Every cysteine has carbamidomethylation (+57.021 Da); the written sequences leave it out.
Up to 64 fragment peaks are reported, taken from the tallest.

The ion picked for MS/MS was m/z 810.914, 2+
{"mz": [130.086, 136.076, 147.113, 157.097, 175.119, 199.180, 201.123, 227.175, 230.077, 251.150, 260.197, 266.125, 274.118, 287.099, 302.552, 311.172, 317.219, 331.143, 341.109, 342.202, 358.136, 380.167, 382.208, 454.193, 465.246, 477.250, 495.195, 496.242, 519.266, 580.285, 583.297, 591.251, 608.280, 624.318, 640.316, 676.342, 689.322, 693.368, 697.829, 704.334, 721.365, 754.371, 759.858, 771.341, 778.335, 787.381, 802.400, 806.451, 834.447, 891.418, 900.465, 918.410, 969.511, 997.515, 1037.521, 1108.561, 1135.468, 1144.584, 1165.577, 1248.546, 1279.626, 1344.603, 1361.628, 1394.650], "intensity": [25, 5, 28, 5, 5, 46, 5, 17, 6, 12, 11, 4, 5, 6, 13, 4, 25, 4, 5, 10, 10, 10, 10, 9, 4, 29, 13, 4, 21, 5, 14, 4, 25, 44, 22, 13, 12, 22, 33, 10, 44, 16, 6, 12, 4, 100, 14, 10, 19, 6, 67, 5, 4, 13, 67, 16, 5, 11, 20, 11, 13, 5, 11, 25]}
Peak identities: 130.09 y1-NH3+, 136.08 immonium Y, 147.11 y1+, 199.18 a2+, 227.18 b2+, 230.08 internal DN, 251.15 internal HI, 260.20 y2+, 266.13 internal GAH, 287.10 internal DNG, 317.22 y3+, 331.14 internal CGL, 342.20 b3+, 358.14 internal DNGA, 380.17 internal NGAH, 477.25 y4+, 496.24 b5-NH3+, 519.27 y8++, 583.30 y10++, 624.32 y5+, 640.32 y11++, 689.32 y12-NH3++, 693.37 a7+, 697.83 y12++, 704.33 b7-NH3+, 721.37 b7+, 754.37 y13++, 787.38 y6+, 802.40 precursor-NH3++, 806.45 a8+, 834.45 b8+, 900.47 y7+, 969.51 a9+, 997.52 b9+, 1037.52 y8+, 1108.56 y9+, 1144.58 b10+, 1165.58 y10+, 1279.63 y11+, 1344.60 b12-NH3+, 1361.63 b12+, 1394.65 y12+
Candidates, best first:
1. LLDNGAHIYFCGLK, probability 0.99
Molecular formula: C74H113N19O20S
Bonds covered: 13 of 13
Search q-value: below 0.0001
Protein: Ferredoxin--NADP reductase, chloroplastic (KK1_017031, A0A151T642)
Observed mass: 1619.813 Da
Order taken from the database: none

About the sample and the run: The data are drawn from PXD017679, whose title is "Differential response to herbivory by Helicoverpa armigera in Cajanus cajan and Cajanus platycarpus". The sample material stems from Cajanus cajan. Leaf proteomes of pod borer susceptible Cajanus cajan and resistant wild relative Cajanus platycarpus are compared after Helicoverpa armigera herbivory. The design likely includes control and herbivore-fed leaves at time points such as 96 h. The sample: material: leaf. Digestion protease: trypsin. Measurements were performed with Q Exactive HF as the instrument.